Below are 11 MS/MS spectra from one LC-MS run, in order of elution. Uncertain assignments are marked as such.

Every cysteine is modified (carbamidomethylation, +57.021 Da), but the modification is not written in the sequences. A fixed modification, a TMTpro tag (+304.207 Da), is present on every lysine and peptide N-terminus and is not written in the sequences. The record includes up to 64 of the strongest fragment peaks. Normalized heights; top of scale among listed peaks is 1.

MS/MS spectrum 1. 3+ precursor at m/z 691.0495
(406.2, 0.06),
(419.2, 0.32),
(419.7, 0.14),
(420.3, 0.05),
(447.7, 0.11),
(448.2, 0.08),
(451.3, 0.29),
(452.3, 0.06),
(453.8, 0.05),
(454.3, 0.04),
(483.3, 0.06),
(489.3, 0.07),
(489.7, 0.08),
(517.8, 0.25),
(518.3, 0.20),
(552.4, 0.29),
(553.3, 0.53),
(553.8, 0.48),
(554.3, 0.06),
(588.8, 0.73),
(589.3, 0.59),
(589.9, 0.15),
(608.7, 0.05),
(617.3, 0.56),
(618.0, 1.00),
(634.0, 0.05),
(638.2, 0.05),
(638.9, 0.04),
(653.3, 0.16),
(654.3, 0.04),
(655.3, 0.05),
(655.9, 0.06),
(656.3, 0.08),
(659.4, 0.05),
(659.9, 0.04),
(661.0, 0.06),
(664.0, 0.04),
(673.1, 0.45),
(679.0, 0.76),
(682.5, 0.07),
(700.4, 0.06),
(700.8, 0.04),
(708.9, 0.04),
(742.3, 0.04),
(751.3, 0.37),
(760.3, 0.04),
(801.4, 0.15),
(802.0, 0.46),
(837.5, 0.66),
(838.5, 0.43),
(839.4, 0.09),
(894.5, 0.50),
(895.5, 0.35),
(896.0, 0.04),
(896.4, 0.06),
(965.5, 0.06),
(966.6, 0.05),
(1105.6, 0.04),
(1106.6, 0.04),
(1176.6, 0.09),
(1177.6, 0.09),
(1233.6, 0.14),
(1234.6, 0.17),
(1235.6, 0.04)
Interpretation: TPSSSAAAGAAGPSTTK at M+1
Assignment confidence: very strong
Also possible: n/a
Modifications: only the fixed ones; Backbone bonds with an ion: 9 of 16; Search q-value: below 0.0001; From protein: Roadblock/LAMTOR2 domain-containing protein (KY5_5428, A0A291QG02); Species: Streptomyces formicae
Assigned peaks:
b11 2+ 588.8
y5 837.5
b12 2+ 617.3
b10 2+ 553.3
y6 894.5
y5 13C 838.5
y6 13C 895.5
y5 2+ 419.2
y1 451.3
y2 552.4
b9 2+ 517.8
y3 653.3
b16-H2O 2+ 801.4
b12 1233.6
y6 2+ 447.7
b11 1176.6
b8 2+ 489.3
y7 965.5
y1 13C 452.3
b14-H2O 2+ 700.4
y7 2+ 483.3
b1 406.2
b4-H2O 659.4
b10 1105.6
y3 13C 654.3
b10 13C 1106.6

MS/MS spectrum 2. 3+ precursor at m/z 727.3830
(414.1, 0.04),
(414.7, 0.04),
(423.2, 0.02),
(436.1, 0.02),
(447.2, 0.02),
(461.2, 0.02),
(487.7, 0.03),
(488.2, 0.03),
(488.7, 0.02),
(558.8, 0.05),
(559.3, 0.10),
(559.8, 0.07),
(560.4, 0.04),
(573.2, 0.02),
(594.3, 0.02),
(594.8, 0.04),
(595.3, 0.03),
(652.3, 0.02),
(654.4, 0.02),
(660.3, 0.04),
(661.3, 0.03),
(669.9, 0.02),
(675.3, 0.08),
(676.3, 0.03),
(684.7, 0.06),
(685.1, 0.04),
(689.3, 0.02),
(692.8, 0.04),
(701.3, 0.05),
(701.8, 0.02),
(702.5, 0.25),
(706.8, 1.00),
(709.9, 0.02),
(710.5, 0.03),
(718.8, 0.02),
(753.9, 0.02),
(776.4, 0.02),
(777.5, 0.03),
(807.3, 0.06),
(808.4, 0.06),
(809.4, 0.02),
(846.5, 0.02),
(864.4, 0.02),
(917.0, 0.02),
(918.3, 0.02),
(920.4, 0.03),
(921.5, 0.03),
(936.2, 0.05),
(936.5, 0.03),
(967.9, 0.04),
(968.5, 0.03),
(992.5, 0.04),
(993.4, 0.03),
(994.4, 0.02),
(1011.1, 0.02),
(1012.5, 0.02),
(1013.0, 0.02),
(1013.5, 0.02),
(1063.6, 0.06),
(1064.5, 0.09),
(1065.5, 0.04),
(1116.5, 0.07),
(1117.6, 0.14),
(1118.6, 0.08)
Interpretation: AALDTSEAPVIFSHSSSR at M+1
Assignment confidence: very strong
Also possible: n/a
Modifications: only the fixed ones; Backbone bonds with an ion: 9 of 17; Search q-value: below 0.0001; From protein: Putative dipeptidase (KY5_3220c, A0A291Q9J8); Species: Streptomyces formicae
Assigned peaks:
y13 2+ 702.5
b4 675.3
y10 1116.5
b8 1063.6
y7 807.3
y10 2+ 558.8
b7 992.5
y6 660.3
b7 13C 993.4
b4 13C 676.3
y8 920.4
y11 2+ 594.3
y4 436.1
b5 776.4
b2 447.2

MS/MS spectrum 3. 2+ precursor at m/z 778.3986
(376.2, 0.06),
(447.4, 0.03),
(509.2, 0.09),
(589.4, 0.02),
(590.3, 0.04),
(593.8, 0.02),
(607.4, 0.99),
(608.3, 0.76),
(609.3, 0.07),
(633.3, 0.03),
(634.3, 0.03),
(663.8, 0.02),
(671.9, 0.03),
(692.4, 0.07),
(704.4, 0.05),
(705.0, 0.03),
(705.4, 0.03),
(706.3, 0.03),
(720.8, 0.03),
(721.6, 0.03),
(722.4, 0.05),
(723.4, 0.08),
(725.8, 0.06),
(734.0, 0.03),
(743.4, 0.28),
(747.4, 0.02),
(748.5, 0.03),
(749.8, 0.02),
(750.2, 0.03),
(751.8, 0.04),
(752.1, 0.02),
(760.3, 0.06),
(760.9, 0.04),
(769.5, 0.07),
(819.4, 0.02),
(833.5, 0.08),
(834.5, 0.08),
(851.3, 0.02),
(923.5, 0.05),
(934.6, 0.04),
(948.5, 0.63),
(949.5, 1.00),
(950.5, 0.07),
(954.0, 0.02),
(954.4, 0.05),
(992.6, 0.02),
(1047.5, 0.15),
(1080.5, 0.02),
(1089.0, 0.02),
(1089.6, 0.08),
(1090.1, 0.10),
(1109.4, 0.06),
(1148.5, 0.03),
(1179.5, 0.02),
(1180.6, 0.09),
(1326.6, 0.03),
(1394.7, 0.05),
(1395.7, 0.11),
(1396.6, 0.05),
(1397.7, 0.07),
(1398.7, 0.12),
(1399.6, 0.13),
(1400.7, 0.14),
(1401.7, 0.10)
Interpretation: AAWAEDPTSFR at M+1
Assignment confidence: very strong
Also possible: n/a
Modifications: only the fixed ones; Backbone bonds with an ion: 5 of 10; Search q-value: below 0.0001; From protein: Luciferase-like protein (KY5_6589c, A0A291QJA2); Species: Streptomyces formicae
Assigned peaks:
y5 607.4
b6 948.5
y7-NH3 834.5
b1 376.2
y6 722.4
b2 447.4
b3 633.3
y5-H2O 589.4
y10 1179.5

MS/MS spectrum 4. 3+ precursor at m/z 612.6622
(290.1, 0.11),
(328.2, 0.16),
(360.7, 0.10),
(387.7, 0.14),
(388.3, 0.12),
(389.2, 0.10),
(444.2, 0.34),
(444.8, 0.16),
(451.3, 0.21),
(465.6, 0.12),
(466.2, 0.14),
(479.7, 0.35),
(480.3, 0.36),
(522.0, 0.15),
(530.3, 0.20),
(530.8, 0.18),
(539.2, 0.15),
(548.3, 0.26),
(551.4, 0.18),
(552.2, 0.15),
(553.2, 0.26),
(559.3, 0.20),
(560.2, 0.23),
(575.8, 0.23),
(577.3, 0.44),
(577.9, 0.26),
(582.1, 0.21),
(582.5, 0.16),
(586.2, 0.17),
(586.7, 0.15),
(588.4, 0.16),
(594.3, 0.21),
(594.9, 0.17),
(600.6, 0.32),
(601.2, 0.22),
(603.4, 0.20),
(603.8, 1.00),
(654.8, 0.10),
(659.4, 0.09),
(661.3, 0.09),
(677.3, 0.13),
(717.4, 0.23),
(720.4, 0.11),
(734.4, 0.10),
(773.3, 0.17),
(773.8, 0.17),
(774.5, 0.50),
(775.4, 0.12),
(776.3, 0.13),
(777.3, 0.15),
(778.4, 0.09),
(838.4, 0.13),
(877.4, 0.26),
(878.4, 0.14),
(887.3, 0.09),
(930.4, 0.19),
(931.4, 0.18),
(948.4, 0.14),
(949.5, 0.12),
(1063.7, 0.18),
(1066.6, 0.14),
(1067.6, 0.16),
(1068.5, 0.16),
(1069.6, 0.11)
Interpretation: LVAEGLATDEEIDR at M+1
Assignment confidence: very strong
Also possible: n/a
Modifications: only the fixed ones; Backbone bonds with an ion: 8 of 13; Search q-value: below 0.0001; From protein: Putative methyltransferase (KY5_7899, A0A291QN09); Species: Streptomyces formicae
Assigned peaks:
b5 774.5
b7 2+ 480.3
b6 2+ 444.2
y7 877.4
b4 717.4
b8 2+ 530.3
b12 2+ 773.3
b3 588.4
y7 13C 878.4
y8 948.4
y6 776.3
b5 13C 775.4
y2 290.1
y5 661.3

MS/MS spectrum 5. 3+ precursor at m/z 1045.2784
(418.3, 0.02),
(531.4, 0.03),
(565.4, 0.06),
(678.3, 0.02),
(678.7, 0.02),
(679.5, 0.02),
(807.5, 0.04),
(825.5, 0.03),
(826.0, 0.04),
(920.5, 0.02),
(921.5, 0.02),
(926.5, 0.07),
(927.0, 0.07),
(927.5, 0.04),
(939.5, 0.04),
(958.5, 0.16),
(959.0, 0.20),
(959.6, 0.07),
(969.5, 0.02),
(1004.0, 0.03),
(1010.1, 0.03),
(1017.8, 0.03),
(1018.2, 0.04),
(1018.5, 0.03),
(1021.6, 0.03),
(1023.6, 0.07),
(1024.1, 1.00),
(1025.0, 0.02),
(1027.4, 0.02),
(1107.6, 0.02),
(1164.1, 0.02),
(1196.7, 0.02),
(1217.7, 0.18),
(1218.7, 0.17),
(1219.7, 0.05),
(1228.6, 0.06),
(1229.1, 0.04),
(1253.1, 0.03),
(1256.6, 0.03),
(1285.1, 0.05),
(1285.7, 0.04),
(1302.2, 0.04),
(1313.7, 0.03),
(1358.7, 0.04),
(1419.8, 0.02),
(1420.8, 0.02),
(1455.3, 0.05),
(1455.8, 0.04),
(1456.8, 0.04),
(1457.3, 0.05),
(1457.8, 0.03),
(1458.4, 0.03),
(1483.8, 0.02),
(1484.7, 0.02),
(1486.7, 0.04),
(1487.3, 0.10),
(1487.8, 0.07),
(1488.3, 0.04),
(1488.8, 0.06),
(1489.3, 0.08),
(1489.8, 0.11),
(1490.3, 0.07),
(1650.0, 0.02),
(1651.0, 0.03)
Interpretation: LIM[+15.9949]QYASEN[+0.9840]IKPVTLELGGK
Assignment confidence: moderate
Also possible: LIM[+15.9949]QYASENIKPVTLELGGK at M+1, very weak
The extra dalton could be deamidation or an isotope peak.
Assigned peaks (best match):
b11 2+ 959.0
y9 1217.7
y9 13C 1218.7
b6-NH3 1023.6
y3 565.4
y12 2+ 939.5
y5 807.5
y19 2+ 1358.7
y18 2+ 1302.2
y10 2+ 825.5
y7 1021.6
b8 1256.6
b2 531.4
b1 418.3
b15 2+ 1164.1
y10 1650.0
y6 920.5
b5 969.5
b14 2+ 1107.6

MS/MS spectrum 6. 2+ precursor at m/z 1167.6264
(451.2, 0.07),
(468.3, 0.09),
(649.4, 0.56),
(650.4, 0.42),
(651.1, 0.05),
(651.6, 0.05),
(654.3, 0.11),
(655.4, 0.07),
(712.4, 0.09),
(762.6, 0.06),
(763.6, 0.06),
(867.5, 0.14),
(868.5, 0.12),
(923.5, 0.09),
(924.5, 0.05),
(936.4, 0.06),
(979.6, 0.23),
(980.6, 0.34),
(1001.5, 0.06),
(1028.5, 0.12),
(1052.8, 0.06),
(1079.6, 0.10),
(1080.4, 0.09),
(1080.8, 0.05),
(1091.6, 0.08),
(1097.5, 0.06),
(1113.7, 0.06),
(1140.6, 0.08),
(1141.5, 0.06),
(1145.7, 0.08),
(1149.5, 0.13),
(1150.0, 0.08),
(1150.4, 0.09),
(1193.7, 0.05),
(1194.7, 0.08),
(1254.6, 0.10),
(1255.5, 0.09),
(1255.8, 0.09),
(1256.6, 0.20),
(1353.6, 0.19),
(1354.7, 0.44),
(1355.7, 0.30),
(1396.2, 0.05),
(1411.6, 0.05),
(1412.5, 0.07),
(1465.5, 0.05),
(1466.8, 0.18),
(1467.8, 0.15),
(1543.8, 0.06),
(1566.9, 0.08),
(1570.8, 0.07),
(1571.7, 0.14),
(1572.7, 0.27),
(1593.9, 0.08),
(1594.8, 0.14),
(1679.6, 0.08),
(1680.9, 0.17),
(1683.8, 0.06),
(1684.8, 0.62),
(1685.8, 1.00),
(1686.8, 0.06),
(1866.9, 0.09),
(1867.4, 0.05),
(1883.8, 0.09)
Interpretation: YWGGVCLN[+0.9840]VGCIPTK at M+1
Assignment confidence: strong
Also possible: YWGGVCLNVGCIPTK at M+2, very weak
The extra dalton could be deamidation or an isotope peak.
Modifications: deamidation on N8; Backbone bonds with an ion: 9 of 14; From protein: Dihydrolipoyl dehydrogenase (KY5_0322, A0A291Q0T0); Species: Streptomyces formicae
Assigned peaks (best match):
b12 1684.8
y3 649.4
b9 1354.7
b9 13C 1355.7
y6 979.6
y10 1466.8
y10 13C 1467.8
b5 867.5
b11 1571.7
b2 654.3
b1 468.3
b7 1140.6
y1 451.2
b7 13C 1141.5
y4 762.6
a11 1543.8
y8 1193.7
b10 1411.6

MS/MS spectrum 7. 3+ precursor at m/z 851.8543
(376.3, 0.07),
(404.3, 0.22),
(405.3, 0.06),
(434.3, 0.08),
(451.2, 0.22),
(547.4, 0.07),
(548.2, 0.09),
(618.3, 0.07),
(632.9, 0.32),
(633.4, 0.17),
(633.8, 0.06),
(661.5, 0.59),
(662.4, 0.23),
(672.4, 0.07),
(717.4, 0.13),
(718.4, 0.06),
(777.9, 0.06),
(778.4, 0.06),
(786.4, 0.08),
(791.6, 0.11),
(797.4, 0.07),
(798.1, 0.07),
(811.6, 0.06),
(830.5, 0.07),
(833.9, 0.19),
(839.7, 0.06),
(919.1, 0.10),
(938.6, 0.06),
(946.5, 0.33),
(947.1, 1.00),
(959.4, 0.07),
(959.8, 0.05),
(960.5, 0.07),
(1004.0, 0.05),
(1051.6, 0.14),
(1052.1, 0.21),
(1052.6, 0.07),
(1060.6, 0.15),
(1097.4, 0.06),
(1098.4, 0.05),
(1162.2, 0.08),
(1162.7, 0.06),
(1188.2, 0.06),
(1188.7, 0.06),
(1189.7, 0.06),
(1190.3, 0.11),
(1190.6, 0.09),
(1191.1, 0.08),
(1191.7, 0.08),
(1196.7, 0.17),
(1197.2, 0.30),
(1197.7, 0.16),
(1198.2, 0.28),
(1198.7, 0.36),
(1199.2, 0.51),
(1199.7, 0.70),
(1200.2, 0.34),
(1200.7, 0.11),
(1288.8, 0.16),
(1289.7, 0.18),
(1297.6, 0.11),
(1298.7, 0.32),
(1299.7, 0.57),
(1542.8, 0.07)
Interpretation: ELAVLETLDNGKPIK at M+1
Assignment confidence: strong
Also possible: ELAVLETLDN[+0.9840]GKPIK, very weak
The extra dalton could be deamidation or an isotope peak.
Modifications: only the fixed ones; Backbone bonds with an ion: 8 of 14; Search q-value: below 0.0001
Assigned peaks (best match):
y3 661.5
b12 2+ 946.5
y6 2+ 632.9
y3 13C 662.4
y1 451.2
b9 1288.8
b7 1060.6
b4 717.4
b5 830.5
b3 618.3
y9 2+ 797.4
b4 13C 718.4

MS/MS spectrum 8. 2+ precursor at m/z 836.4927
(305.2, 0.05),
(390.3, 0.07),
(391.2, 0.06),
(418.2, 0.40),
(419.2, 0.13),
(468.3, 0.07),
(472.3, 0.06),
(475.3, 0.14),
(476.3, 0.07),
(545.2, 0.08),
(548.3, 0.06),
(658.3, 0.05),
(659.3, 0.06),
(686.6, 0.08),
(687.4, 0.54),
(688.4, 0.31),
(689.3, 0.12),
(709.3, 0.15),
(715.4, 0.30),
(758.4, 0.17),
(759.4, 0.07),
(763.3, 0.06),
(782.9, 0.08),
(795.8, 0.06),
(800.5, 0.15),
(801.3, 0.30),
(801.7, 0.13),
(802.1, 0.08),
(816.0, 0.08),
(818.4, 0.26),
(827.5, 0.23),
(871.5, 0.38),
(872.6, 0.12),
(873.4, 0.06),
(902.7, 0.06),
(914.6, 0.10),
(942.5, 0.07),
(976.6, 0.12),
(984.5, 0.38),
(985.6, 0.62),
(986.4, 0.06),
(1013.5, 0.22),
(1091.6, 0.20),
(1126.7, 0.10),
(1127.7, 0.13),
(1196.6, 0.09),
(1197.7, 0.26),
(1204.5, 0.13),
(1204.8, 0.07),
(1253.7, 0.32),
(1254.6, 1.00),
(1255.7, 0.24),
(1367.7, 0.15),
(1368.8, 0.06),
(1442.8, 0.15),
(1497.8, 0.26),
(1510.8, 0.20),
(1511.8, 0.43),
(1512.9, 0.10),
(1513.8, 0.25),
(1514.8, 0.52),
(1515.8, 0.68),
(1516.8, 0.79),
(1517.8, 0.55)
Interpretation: LGPDALAALQLER at M+1
Assignment confidence: very strong
Also possible: n/a
Modifications: only the fixed ones; Backbone bonds with an ion: 10 of 12; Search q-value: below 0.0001; From protein: Phenylacetate-coenzyme A ligase (KY5_7674c, A0A291QMB5); Species: Streptomyces formicae
Assigned peaks:
b10 1254.6
b4 687.4
b1 418.2
b6 871.5
y9 984.5
y12 1253.7
b4 13C 688.4
b10 13C 1255.7
b8 1013.5
b5 758.4
y7 800.5
b11 1367.7
b2 475.3
b1 13C 419.2
b6 13C 872.6
b9 1126.7
y11 1196.6
y4 545.2
a1 390.3
b7 942.5
b5 13C 759.4
a4 659.3
b11 13C 1368.8
y5 658.3

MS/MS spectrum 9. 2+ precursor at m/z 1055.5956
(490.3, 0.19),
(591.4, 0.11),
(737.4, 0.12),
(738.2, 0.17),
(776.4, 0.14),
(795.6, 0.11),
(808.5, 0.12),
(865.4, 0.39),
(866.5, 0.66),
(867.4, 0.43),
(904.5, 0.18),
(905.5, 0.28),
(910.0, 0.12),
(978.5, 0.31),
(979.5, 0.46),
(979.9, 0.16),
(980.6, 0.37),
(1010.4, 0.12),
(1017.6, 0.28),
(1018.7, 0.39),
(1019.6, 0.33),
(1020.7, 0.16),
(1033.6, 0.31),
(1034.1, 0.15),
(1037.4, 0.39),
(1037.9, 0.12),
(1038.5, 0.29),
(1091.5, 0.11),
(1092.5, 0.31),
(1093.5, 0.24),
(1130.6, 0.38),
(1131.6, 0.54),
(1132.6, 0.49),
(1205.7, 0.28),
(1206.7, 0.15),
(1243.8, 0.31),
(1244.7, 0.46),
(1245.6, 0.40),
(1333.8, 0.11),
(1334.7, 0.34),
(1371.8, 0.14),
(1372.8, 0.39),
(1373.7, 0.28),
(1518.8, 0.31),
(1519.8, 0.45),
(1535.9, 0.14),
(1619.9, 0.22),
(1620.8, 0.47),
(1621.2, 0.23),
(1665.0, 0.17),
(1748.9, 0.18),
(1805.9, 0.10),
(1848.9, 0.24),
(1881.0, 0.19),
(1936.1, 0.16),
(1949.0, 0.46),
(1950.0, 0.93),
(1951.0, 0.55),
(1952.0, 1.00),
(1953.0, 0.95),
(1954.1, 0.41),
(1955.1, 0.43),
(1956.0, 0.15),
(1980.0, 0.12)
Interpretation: GQTGQQLLLGAYQALSR at M+2
Assignment confidence: weak
Also possible: GQTGQQ[+0.9840]LLLGAYQALSR at M+1, very weak; GQTGQQLLLGAYQ[+0.9840]ALSR at M+1, very weak
The extra dalton could be deamidation or an isotope peak.
Assigned peaks (best match):
y8 865.4
b8 1130.6
y9 978.5
b9 1243.8
b7 1017.6
b2 490.3
b6 904.5
b5 776.4
b11 1371.8
y7 808.5
y6 737.4
y10 1091.5
b3 591.4

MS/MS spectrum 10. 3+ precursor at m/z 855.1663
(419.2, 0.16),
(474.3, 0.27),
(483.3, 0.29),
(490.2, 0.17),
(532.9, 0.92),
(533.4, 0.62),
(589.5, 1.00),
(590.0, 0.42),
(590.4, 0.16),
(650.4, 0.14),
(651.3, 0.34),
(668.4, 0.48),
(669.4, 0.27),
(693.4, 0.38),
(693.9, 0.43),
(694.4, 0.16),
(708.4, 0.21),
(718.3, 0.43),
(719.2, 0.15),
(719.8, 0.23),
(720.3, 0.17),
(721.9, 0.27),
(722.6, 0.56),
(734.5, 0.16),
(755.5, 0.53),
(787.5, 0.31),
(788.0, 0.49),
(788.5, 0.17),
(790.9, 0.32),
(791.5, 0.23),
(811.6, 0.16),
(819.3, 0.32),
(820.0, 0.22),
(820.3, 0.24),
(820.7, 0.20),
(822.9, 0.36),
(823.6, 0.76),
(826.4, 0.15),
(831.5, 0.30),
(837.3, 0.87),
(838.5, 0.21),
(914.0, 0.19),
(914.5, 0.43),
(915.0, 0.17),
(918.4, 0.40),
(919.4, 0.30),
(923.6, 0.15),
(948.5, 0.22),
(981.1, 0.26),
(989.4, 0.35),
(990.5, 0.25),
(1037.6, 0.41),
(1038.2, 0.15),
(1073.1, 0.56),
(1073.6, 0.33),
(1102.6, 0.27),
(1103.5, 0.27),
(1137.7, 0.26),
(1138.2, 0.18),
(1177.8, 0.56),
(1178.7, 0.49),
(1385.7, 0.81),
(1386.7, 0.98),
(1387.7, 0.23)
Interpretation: HLLPSIVIPSVLASLDLAEDR at M+1
Assignment confidence: very strong
Also possible: n/a
Modifications: only the fixed ones; Backbone bonds with an ion: 13 of 20; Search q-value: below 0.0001; From protein: Transcriptional regulator, TetR family (KY5_6526c, A0A291QJ81); Species: Streptomyces formicae
Assigned peaks:
b8 2+ 589.5
b7 2+ 532.9
y13 1385.7
b8 1177.8
b18 2+ 1073.1
b12 2+ 788.0
b8 13C 1178.7
b3 668.4
y6 718.3
y8 918.4
y13 2+ 693.4
b13 2+ 822.9
y9 989.4
y7 831.5
y8 13C 919.4
b6 2+ 483.3
b11-H2O 2+ 721.9
b3 13C 669.4
y10 1102.6
b19 2+ 1137.7
b16 2+ 981.1
y9 13C 990.5
y4 490.2
y3 419.2
y6 13C 719.2
b3-H2O 650.4

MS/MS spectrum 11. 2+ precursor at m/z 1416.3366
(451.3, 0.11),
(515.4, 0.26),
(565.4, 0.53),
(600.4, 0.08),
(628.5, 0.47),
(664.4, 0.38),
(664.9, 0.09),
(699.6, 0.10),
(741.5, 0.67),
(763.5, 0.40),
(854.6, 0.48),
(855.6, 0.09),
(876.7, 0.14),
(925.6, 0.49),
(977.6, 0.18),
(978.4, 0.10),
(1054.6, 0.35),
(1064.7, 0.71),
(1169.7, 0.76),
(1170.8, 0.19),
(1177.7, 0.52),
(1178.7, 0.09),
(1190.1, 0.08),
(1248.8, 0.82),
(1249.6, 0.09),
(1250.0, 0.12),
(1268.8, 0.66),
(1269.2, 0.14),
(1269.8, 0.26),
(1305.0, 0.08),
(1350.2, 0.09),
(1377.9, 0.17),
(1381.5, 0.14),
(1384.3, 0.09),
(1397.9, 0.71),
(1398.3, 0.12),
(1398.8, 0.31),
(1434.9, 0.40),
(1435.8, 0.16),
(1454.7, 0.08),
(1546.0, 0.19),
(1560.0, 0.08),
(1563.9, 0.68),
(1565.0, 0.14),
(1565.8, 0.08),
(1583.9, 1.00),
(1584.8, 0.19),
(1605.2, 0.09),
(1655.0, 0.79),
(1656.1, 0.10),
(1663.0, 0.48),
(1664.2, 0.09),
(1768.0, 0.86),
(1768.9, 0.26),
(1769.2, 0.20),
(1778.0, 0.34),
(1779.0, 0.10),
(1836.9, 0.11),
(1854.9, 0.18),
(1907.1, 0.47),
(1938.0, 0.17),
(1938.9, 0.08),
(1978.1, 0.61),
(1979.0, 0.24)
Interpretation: PLLIIAEDVEGEALSTLVVNK
Assignment confidence: very strong
Also possible: n/a
Modifications: only the fixed ones; Backbone bonds with an ion: 19 of 20; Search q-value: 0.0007
Assigned peaks:
b12 1583.9
b14 1768.0
y9 1248.8
b13 1655.0
b8 1169.7
b10 1397.9
y7 1064.7
y12 1563.9
b4 741.5
b9 1268.8
y16 1978.1
y2 565.4
y8 1177.7
b6 925.6
b5 854.6
y13 1663.0
b3 628.5
y15 1907.1
y4 763.5
y11 1434.9
y3 664.4
b7 1054.6
y14 1778.0
b2 515.4
b14 13C 1768.9
y16 13C 1979.0
b12 13C 1584.8
b8 13C 1170.8
y12-H2O 1546.0
b15 1854.9
y6 977.6
b16-H2O 1938.0
y10 1377.9
y11 13C 1435.8
y5 876.7
y12 13C 1565.0
y1 451.3
b13 13C 1656.1
y14 13C 1779.0
y8 13C 1178.7
b5 13C 855.6
b16-H2O 13C 1938.9
a3 600.4
b11 1454.7

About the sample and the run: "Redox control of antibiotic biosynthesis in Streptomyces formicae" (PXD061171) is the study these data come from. The origin of the sample is Streptomyces formicae. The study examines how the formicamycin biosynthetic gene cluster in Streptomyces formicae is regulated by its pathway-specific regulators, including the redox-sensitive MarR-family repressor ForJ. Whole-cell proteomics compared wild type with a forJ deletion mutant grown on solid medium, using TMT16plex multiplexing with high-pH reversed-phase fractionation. Sample details: material: whole-cell biomass; medium: SFM agar; time: 5 days growth. Proteins were subjected to digestion with trypsin. Setup: Orbitrap Eclipse, CID. Expect fragment mass errors of up to 0.5 m/z.